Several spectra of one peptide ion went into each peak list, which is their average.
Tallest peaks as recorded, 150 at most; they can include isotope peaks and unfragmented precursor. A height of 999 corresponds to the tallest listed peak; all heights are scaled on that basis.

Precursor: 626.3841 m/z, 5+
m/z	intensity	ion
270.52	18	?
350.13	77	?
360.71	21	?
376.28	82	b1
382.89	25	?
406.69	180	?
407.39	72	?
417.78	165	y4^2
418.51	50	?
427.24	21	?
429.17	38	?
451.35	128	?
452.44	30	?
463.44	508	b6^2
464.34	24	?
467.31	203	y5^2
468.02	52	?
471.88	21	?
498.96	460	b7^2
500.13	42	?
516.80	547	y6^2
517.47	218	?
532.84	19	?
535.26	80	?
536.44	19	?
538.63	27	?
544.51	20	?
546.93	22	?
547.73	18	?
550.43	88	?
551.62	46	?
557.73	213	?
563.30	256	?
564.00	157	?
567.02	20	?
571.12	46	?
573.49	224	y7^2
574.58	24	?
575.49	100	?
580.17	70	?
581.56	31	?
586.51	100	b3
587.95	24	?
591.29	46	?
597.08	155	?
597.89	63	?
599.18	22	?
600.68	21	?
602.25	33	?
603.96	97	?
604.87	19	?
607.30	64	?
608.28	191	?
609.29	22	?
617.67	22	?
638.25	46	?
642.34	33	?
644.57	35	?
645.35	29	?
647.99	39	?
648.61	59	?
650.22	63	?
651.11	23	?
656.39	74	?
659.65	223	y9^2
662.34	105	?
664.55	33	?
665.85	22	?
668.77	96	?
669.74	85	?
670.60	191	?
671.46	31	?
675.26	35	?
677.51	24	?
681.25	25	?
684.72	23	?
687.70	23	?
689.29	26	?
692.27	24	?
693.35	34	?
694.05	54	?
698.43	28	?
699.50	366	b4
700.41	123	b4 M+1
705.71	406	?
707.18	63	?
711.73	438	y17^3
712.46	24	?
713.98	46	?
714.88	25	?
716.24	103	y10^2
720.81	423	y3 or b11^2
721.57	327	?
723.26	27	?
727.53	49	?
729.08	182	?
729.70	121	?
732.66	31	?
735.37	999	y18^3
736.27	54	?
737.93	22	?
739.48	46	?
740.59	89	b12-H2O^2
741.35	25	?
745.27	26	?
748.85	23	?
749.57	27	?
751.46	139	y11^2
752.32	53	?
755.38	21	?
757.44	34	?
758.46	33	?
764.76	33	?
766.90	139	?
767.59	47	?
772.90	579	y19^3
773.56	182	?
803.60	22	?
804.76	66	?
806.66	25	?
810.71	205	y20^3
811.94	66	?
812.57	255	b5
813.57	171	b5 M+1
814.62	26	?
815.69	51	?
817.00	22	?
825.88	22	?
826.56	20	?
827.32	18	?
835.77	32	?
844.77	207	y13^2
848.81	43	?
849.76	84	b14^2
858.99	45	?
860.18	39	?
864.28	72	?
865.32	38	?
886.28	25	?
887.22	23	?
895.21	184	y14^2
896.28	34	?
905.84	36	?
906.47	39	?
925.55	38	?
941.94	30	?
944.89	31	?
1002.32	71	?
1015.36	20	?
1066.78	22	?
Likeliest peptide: (+304.21)-APLLIIAEDVTGEALATLVVNK(+304.21)LR
How sure: high, 99%
Chemical formula: C128[13C]14H247N35[15N]2O40
Theoretical neutral mass: 3126.8841 Da
Matched intensity: 48%
Cleavages seen: 15 of 23
Source protein: Chaperonin 60 subunit alpha 1, chloroplastic (CPN60A1, P21238)
Protein's organism: Arabidopsis thaliana
Stretches of unproven order: P2-L3, E8-V10, G12-E13, A16-T17, N21-R24

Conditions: Taxon: Arabidopsis thaliana. Frag. method: CID. MS2 resolution: low (0.5 m/z tolerance).